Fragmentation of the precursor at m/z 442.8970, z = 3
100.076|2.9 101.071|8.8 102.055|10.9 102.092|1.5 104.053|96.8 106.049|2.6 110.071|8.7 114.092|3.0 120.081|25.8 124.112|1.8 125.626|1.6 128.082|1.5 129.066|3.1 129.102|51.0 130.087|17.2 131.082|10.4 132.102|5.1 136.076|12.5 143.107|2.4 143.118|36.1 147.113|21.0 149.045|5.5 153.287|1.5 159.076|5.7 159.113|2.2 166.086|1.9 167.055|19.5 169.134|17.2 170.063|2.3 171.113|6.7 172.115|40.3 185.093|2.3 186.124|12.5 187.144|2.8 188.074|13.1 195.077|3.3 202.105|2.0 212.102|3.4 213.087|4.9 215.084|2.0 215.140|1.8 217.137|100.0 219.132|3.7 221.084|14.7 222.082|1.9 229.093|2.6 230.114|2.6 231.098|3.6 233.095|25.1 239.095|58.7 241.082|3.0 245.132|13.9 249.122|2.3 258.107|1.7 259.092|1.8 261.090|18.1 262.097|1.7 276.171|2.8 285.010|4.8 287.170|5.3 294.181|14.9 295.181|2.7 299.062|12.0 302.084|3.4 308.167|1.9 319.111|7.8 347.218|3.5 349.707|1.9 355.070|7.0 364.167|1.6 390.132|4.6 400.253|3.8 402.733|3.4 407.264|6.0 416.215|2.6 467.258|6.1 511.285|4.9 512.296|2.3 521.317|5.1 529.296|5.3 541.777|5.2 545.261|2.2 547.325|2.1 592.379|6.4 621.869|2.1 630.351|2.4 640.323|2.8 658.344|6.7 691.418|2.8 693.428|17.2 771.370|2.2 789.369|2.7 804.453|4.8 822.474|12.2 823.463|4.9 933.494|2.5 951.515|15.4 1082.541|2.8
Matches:
1) MIMEETGKIFK (prob. 99%)
PTMs: none
Molecular formula: C59H99N13O17S2
Precursor mass error: -2.4 ppm
Bond coverage: 8 of 10
Taxon: Homo sapiens
Peaks accounted for:
y1	147.113
y2	294.181
y3	407.264
y5	592.379
y6	693.428
y6^2	347.218
y7	822.474
y8	951.515
y9	1082.541
y9^2	541.777
b2	245.132
y1-H2O	129.102
y1-NH3	130.087
y2-H2O	276.171
y7-H2O	804.453
y7-H2O^2	402.733
y8-H2O	933.494
y8-H2O^2	467.258
a2	217.137
internal TGK	287.170
internal MEE	390.132
internal TGKI	400.253
internal ETGK	416.215
imm E	102.055
imm M	104.053
imm F	120.081

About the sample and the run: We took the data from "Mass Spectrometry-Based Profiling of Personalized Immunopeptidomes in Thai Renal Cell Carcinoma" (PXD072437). The specimen is from Homo sapiens. Sample conditions: material: kidney tumour tissue; clinical group: renal cell carcinoma; extract: HLA class I immunopeptides (W6/32 immunoprecipitation); fraction: 4. Which protease was used? None; the peptides were measured undigested. Note that the instrument was Q Exactive HF.